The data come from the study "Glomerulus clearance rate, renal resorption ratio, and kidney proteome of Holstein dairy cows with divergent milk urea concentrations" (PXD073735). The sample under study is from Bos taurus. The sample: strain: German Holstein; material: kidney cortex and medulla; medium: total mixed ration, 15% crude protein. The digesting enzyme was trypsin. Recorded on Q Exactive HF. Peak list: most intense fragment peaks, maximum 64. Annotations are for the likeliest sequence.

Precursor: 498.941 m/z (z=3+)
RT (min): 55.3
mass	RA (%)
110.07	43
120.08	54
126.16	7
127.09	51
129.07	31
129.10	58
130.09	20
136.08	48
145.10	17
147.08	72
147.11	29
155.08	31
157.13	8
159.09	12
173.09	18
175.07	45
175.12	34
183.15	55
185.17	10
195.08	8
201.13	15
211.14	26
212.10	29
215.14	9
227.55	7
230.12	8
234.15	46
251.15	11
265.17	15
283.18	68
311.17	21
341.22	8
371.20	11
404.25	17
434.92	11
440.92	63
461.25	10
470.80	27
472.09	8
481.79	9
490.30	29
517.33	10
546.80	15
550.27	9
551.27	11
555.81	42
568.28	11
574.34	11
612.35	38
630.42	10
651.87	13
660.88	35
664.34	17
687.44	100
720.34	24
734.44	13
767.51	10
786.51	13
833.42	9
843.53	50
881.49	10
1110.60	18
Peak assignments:
mz,ion
147.11,y1
234.15,y2
371.20,y3
734.44,y6
881.49,y7
1110.60,y9
555.81,y9^2
612.35,y10^2
660.88,y11^2
440.92,y11^3
175.07,b2
129.10,y1-H2O
130.09,y1-NH3
546.80,y9-H2O^2
651.87,y11-H2O^2
147.08,a2
110.07,Imm-H
120.08,Imm-F
Candidate: SSPLTQFHLLHSK
Confidence in the match: 99%
Competing matches: none found
Mods: none; Elemental formula: C68H107N19O19; Calculated monoisotopic mass: 1493.7991 Da; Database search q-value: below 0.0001; Source protein: AP-2 complex subunit alpha-2 (AP2A2, Q0VCK5); Protein positions: 517-529; Observed mass: 1493.801 Da; Residues whose order the peaks leave open: T5-Q6, H8-L10
Apparently also in the isolation window: GPGVGLLGISK (2+, m/z 499.31): b2 155.08, b3 212.10, b4 311.17, y4 404.25, y5 517.33, y6 630.42, y7 687.44, y8 786.51, y9 843.53